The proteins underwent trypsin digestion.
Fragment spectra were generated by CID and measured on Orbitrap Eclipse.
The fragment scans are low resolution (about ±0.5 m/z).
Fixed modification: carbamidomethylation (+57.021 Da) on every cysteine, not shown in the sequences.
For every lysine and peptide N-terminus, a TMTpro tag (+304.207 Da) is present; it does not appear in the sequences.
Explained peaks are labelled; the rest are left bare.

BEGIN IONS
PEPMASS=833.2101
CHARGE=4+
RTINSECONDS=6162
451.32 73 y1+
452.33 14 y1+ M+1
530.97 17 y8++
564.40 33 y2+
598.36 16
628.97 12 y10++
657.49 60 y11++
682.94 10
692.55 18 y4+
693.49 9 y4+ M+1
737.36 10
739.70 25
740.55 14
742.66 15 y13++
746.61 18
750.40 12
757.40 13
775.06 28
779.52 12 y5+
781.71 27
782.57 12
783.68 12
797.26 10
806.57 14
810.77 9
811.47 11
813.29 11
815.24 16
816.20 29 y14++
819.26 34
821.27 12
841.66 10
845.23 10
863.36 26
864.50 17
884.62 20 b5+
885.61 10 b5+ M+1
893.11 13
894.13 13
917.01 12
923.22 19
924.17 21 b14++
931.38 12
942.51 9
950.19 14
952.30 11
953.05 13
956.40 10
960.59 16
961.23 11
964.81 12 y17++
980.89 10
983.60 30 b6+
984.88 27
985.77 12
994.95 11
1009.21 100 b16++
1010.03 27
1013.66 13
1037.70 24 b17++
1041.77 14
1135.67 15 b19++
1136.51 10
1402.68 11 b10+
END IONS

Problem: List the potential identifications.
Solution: IVGYFVSGCDPSIM[Oxidation]GIGPVPAISGALK
Confidence: 0.99

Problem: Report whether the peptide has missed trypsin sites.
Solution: Zero missed sites.

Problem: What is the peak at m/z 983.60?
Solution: That's b6+ at m/z 983.60, in other words the first 6 residues (IVGYFV), charge 1+.

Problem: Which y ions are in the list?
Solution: y1, y2, y4, y5, y8, y10, y11, y13, y14 and y17.